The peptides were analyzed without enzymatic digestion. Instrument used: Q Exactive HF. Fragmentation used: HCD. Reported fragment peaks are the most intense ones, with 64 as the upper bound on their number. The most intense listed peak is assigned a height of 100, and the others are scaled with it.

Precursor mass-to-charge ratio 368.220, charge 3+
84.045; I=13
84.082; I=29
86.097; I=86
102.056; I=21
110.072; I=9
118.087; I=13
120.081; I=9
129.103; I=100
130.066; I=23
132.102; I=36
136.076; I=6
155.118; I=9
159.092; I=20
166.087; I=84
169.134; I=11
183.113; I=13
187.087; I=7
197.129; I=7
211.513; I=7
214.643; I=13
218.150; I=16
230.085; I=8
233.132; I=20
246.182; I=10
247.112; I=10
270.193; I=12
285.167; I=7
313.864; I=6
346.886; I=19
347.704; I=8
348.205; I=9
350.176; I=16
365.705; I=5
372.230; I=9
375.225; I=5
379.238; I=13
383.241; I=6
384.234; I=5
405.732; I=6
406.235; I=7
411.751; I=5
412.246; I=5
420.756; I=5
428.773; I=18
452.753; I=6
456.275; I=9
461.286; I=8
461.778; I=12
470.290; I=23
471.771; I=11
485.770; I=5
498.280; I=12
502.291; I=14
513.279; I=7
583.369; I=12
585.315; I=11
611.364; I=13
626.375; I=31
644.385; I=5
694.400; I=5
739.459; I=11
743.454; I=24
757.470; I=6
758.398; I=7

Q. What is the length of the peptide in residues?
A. 10 residues.

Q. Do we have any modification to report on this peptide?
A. Yes; oxidation on M2.

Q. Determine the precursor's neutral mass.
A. 1101.638 Da, the result of (m/z minus 1.00728) times 3.

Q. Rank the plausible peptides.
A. VM[+15.9949]LGGRNIKV
Estimated confidence: very strong

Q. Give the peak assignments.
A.
| m/z | ion |
|---|---|
| 84.082 | imm(K-NH3) |
| 86.097 | imm(L/I) |
| 118.087 | y1 |
| 183.113 | b2-CH4SO |
| 246.182 | y2 |
| 247.112 | b2 |
| 346.886 | precursor-CH4SO+++ |
| 372.230 | y7++ |
| 428.773 | y8++ |
| 470.290 | y9-CH4SO++ |
| 502.291 | y9++ |
| 743.454 | y7 |

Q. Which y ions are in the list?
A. y1, y2, y7, y8 and y9.

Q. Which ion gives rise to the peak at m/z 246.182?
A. The peak at m/z 246.182 belongs to y2, i.e. the last 2 residues (KV), charge 1+.

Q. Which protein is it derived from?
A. Poly(U)-binding-splicing factor PUF60 (PUF60, Q9UHX1), residues 193 to 202.